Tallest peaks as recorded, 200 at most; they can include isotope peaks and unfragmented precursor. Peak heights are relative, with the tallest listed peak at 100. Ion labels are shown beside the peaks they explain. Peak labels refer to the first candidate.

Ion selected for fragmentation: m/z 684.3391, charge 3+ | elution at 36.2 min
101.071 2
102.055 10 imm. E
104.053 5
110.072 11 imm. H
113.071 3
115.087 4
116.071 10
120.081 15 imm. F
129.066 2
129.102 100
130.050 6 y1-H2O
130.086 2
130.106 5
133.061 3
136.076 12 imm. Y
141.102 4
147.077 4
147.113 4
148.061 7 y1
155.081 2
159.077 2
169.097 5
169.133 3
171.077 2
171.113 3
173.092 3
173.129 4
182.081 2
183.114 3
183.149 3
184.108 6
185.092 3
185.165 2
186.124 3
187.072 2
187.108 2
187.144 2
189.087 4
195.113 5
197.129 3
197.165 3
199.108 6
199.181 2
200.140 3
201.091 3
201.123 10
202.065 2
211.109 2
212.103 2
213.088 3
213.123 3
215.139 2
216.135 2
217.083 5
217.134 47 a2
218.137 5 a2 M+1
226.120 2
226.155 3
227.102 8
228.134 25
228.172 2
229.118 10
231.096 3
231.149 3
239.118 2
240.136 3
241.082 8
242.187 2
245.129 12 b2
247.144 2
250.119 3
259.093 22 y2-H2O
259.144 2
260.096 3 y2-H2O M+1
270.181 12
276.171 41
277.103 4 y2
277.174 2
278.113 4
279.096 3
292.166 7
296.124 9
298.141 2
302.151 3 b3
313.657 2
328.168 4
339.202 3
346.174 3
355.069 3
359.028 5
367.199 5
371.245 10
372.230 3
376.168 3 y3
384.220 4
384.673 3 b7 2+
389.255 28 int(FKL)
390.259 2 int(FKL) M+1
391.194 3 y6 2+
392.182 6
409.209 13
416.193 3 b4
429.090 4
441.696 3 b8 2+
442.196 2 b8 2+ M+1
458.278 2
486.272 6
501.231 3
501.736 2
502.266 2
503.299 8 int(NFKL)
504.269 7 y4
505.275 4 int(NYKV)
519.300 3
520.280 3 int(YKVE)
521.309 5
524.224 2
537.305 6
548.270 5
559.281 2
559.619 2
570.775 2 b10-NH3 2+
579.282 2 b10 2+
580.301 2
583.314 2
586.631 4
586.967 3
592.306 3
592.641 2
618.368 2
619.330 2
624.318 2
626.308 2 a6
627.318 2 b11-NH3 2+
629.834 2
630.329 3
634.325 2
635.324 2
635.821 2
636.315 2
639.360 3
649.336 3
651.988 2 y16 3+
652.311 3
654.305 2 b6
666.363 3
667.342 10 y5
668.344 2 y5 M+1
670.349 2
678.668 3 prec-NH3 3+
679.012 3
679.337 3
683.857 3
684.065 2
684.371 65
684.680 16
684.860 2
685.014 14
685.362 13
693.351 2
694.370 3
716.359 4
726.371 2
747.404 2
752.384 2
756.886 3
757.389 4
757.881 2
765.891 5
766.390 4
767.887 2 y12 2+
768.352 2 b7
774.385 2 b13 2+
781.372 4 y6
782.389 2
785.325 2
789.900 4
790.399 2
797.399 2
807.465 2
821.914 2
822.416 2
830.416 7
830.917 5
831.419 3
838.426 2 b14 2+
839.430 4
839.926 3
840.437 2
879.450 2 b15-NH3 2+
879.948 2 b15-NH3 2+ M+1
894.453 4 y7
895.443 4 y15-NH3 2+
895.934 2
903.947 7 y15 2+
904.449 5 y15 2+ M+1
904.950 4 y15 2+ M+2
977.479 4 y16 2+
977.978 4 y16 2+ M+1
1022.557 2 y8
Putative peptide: PFGNTHNNFKLNYKVEE
Certainty: 99%
Mods: none; Molecular formula: C93H135N25O28; Calculated monoisotopic mass: 2049.9908 Da; Precursor error: +2.3 ppm; Source protein: creatine kinase (C7ASM1); Protein positions: 2-18; Neutral mass: 2049.995 Da

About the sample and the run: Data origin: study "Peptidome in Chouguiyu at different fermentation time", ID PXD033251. Organism of origin: Siniperca chuatsi. The study profiles the peptidome of Chouguiyu, a traditional fermented mandarin fish, after 0, 4 and 8 days of fermentation, with three samples per time point. It aims to identify ACE inhibitory peptides, their precursor proteins, and the microbes whose proteases may form them. Sample details: material: fermented fish (Chouguiyu); treatment: spontaneous fermentation; time: 8 days fermentation; extract: peptide extract (0.01 M HCl, ethanol deproteinised). Prep note: protease digestion skipped. Acquisition: HCD on Q Exactive HF.